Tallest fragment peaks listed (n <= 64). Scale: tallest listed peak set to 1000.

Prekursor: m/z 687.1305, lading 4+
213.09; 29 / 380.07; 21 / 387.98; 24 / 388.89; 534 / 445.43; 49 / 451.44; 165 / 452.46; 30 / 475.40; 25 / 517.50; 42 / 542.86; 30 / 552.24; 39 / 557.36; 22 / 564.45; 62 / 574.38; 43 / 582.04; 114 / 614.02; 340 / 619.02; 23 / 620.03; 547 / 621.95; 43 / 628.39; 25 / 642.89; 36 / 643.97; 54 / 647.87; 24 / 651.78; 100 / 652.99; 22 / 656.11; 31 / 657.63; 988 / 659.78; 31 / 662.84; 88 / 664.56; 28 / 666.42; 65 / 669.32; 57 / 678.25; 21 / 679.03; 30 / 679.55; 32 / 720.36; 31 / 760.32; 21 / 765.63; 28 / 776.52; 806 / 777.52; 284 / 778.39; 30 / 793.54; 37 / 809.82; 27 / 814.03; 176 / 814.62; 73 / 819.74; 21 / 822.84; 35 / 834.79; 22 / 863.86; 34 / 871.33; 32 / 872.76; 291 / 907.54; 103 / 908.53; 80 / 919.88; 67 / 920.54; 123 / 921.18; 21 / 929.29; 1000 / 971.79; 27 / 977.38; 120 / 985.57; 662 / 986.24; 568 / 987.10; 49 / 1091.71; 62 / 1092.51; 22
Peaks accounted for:
y1: 451.44
y2: 564.45
y3: 679.55
y4: 776.52
y4++: 388.89
y15++: 977.38
b2: 517.50
b3: 664.56
b4: 793.54
b5: 907.54
b13++: 872.76
b14++: 929.29
b15++: 985.57
y12++ or b12-H2O++: 814.03
y1 iso1: 452.46
y4 iso1: 777.52
Best hit: [TMTpro]-IVFENPDPSDGFVLIPDLK[TMTpro] plus a sodium ion in place of a proton (+21.982 Da), site not determined
P(correct): 90%
Alternative assignments: none found

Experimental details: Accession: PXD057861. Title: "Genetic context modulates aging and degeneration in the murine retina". The sample material stems from Mus musculus. The sample: material: retina; mixed conditions: nine mouse strains at 4, 12 and 18 months, both sexes, plus pooled carrier channel. Digestion was done with trypsin. The peptide ions were fragmented by CID; the mass spectrometer was Orbitrap Eclipse. Fragments were measured at unit resolution, so match them within 0.5 m/z.